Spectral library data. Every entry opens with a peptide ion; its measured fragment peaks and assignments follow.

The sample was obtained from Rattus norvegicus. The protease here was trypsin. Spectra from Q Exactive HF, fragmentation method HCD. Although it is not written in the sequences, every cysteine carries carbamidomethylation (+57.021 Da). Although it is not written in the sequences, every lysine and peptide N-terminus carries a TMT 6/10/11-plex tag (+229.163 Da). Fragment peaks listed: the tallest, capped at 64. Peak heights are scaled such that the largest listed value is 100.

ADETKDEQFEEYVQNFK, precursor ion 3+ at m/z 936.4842
101.072 : 15 Q immonium
104.051 : 15
104.088 : 31
104.125 : 24
104.162 : 14
110.072 : 20
120.081 : 25 F immonium
136.076 : 36 Y immonium
159.092 : 14
175.119 : 19
230.171 : 91 cleaved tag
248.181 : 38
272.172 : 18
301.208 : 15 b1+
376.276 : 100 y1+
416.235 : 31 b2+
447.313 : 26
473.330 : 38
518.352 : 20
523.346 : 33 y2+
559.809 : 64 b6++
605.380 : 39
624.330 : 28 b7++
637.387 : 47 y3+
688.356 : 29 b8++
748.429 : 19 y4-NH3+
761.891 : 22 b9++
765.448 : 61 y4+
768.452 : 24
776.415 : 14
826.415 : 41 b10++
836.938 : 14
864.522 : 38 y5+
865.508 : 14
880.425 : 14
882.110 : 16
882.471 : 48
882.777 : 29
890.937 : 75 b11++
904.476 : 15
930.498 : 22
930.817 : 70 parent-NH3+++
938.181 : 25
938.440 : 18
953.146 : 23
953.488 : 45
953.787 : 18
954.506 : 14
958.472 : 15
962.448 : 14
963.455 : 15 b12-H2O++
972.470 : 56 b12++
1021.999 : 39 b13++
1027.578 : 29 y6+
1077.592 : 29
1086.034 : 17 b14++
1138.608 : 23 y7-H2O+
1156.624 : 18 y7+
1190.675 : 21
1191.664 : 28
1286.673 : 14
1290.141 : 19
1325.671 : 45
1353.715 : 13
Confidence: 99%

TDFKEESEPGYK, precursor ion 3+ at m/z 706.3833
110.072 : 9
146.061 : 12
175.119 : 12
175.157 : 13
176.160 : 14
216.641 : 18
216.660 : 21
216.679 : 20
216.700 : 8
230.170 : 81 cleaved tag
237.088 : 15
248.182 : 16
304.305 : 18
344.125 : 9
347.212 : 14 y4++
376.277 : 32 y1+
398.261 : 8
446.246 : 39 b2+
481.253 : 12
481.754 : 23
489.363 : 29
511.343 : 54
540.312 : 15 b5++
545.289 : 24
588.308 : 14
588.804 : 23
596.363 : 11 y3+
597.316 : 14
604.831 : 25 b6++
648.350 : 13 b7++
675.362 : 8
685.389 : 10
693.416 : 100 y4+
697.376 : 32
697.837 : 26
698.370 : 17
698.871 : 36
700.378 : 27 parent-H2O+++
712.383 : 10
712.871 : 85 b8++
761.404 : 9 b9++
808.404 : 8
822.451 : 8 y5+
826.460 : 19
836.448 : 33 y10++
880.454 : 11
893.964 : 10 y11++
901.440 : 41
909.491 : 24 y6+
923.438 : 31
944.487 : 17
961.491 : 9
962.491 : 15
972.010 : 19
972.497 : 8
980.019 : 30
980.512 : 94
1175.607 : 13
1182.615 : 8
1253.644 : 16
1254.648 : 28
1256.660 : 27
1267.620 : 8
1424.746 : 11 b8+
Confidence: 99%